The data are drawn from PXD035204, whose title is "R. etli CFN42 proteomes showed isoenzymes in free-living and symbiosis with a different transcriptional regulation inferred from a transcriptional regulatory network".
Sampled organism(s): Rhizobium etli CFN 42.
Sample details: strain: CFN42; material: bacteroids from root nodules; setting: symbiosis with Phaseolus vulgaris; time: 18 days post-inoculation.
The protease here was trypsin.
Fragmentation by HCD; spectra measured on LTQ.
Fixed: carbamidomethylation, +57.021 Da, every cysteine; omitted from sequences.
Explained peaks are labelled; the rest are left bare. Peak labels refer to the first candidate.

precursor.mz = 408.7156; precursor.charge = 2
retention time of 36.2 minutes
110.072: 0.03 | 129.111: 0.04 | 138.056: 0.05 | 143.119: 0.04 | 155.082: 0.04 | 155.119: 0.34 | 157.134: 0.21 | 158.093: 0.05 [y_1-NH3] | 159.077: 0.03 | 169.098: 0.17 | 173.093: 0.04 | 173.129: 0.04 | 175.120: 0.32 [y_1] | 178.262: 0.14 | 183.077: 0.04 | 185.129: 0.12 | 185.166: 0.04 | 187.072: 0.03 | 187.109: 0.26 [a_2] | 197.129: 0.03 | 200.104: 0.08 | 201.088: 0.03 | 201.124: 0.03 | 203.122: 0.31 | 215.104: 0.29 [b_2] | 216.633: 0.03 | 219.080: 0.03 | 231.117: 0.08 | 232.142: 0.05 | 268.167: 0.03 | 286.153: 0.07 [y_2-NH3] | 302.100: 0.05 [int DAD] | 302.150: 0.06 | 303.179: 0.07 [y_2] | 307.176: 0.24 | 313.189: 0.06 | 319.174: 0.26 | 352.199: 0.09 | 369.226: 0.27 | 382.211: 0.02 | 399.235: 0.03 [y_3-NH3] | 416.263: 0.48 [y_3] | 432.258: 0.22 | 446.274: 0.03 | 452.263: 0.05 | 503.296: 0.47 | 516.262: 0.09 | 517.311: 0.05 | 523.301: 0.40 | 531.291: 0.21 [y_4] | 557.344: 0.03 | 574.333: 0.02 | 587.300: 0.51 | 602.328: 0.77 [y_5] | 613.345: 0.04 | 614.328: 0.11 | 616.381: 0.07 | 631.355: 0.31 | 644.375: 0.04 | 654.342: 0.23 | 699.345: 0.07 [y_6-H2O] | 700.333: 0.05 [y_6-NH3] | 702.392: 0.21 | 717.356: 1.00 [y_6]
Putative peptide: VDADLQR
Assignment confidence: secure
Modifications: none; Chemical formula: C33H57N11O13; Calculated mass: 815.4137 Da; Matched intensity: 39%; Bonds covered: 6 of 6; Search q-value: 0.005; Source protein: Peptide deformylase (def, Q2KD52); Residues: 24-30